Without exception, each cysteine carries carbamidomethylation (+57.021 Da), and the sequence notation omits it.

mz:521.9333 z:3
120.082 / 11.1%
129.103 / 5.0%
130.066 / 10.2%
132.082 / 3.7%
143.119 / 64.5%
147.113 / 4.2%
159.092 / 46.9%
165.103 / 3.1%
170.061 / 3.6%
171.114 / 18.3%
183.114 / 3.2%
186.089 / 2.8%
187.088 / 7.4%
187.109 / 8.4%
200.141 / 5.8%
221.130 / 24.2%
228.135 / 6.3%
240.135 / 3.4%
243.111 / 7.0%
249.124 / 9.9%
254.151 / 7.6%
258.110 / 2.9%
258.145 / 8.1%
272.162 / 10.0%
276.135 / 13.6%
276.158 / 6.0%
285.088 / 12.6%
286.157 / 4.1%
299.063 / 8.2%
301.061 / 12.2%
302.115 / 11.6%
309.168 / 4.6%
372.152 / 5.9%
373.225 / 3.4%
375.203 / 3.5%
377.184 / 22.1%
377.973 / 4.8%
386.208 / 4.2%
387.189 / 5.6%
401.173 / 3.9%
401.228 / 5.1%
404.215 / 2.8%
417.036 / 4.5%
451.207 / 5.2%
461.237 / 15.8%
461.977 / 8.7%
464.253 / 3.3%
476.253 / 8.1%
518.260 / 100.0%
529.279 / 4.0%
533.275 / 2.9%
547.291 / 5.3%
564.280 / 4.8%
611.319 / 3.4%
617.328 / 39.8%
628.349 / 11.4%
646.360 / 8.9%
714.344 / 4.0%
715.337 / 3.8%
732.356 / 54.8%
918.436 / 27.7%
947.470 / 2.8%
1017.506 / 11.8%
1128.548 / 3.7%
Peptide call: GITFQVWDVGGQEK
Certainty: 0.99
Mods: none; Molecular formula: C71H106N18O22; Monoisotopic mass: 1562.7729 Da; Mass error: +3.3 ppm; Backbone bonds with an ion: 11 of 13; From protein: ADP-ribosylation factor-like protein 4D (ARL4D, P49703); Protein positions: 69-82; Residues whose order the peaks leave open: G1-I2, F4-Q5
Peak annotations:
120.082 / 11.1% [imm F]
129.103 / 5.0% [y1-H2O]
130.066 / 10.2% [unknown]
132.082 / 3.7% [unknown]
143.119 / 64.5% [a2]
147.113 / 4.2% [y1]
159.092 / 46.9% [imm W]
165.103 / 3.1% [unknown]
170.061 / 3.6% [unknown]
171.114 / 18.3% [b2]
183.114 / 3.2% [unknown]
186.089 / 2.8% [internal GQ]
187.088 / 7.4% [unknown]
187.109 / 8.4% [unknown]
200.141 / 5.8% [internal QV-CO]
221.130 / 24.2% [internal TF-CO]
228.135 / 6.3% [internal QV]
240.135 / 3.4% [unknown]
243.111 / 7.0% [internal GGQ]
249.124 / 9.9% [internal TF]
254.151 / 7.6% [b3-H2O]
258.110 / 2.9% [internal QE]
258.145 / 8.1% [y2-H2O]
272.162 / 10.0% [b3]
276.135 / 13.6% [internal FQ]
276.158 / 6.0% [y2]
285.088 / 12.6% [unknown]
286.157 / 4.1% [internal VW]
299.063 / 8.2% [unknown]
301.061 / 12.2% [unknown]
302.115 / 11.6% [internal WD]
309.168 / 4.6% [y6++]
372.152 / 5.9% [internal GGQE]
373.225 / 3.4% [unknown]
375.203 / 3.5% [internal FQV]
377.184 / 22.1% [internal TFQ]
377.973 / 4.8% [unknown]
386.208 / 4.2% [y3-H2O]
387.189 / 5.6% [y3-NH3]
401.173 / 3.9% [unknown]
401.228 / 5.1% [unknown]
404.215 / 2.8% [y3]
417.036 / 4.5% [unknown]
451.207 / 5.2% [y8-NH3++]
461.237 / 15.8% [y4]
461.977 / 8.7% [unknown]
464.253 / 3.3% [unknown]
476.253 / 8.1% [internal TFQV]
518.260 / 100.0% [y5]
529.279 / 4.0% [b5-H2O]
533.275 / 2.9% [unknown]
547.291 / 5.3% [b5]
564.280 / 4.8% [y10-H2O++]
611.319 / 3.4% [unknown]
617.328 / 39.8% [y6]
628.349 / 11.4% [b6-H2O]
646.360 / 8.9% [b6]
714.344 / 4.0% [y7-H2O]
715.337 / 3.8% [unknown]
732.356 / 54.8% [y7]
918.436 / 27.7% [y8]
947.470 / 2.8% [b8]
1017.506 / 11.8% [y9]
1128.548 / 3.7% [unknown]

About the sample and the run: The sample under study is from Homo sapiens. The proteins underwent trypsin digestion. Note that fragmentation was by HCD.